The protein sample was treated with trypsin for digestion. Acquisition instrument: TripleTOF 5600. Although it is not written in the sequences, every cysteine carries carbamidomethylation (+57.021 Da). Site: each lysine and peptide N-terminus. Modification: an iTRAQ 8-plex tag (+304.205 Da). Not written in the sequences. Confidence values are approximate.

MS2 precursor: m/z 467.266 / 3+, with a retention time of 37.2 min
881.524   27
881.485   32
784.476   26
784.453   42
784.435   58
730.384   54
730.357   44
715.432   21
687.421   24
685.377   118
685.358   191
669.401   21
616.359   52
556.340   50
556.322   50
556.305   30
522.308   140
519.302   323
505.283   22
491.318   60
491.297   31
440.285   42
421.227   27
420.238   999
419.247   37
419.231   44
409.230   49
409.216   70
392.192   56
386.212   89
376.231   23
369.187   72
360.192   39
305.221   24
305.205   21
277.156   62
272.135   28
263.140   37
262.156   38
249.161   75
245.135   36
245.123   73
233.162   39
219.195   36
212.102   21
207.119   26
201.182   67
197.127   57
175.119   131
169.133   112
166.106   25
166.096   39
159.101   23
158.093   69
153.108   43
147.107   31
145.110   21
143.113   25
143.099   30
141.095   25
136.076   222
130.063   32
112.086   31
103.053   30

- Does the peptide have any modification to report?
  No, none to report.

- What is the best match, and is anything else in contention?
  DVPVYLFSR
Assignment confidence: high, 99%
Lower-ranked matches: none in contention

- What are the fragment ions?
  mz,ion
420.238,b1
519.302,b2
136.076,imm. Y
685.358,y5
522.308,y4
175.119,y1
169.133,internal-VP-28
249.161,internal-YL-28
245.123,y2-17
409.216,y3
158.093,y1-17
277.156,internal-YL
491.318,a2
784.435,y6
197.127,internal-VP
392.192,y3-17
616.359,b3
360.192,internal-PVY
263.140,internal-VY
881.485,y7
112.086,imm. R-17
505.283,y4-17
715.432,b4

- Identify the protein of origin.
  Phosphoglucomutase 2 like 1 (PGM2L1, A0ABI7YCV8), residues 177 to 185.

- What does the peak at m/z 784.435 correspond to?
  The peak at m/z 784.435 belongs to y6, i.e. the last 6 residues (VYLFSR), charge 1+.

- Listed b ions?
  b1, b2, b3 and b4.

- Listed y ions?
  y1, y3, y4, y5, y6 and y7.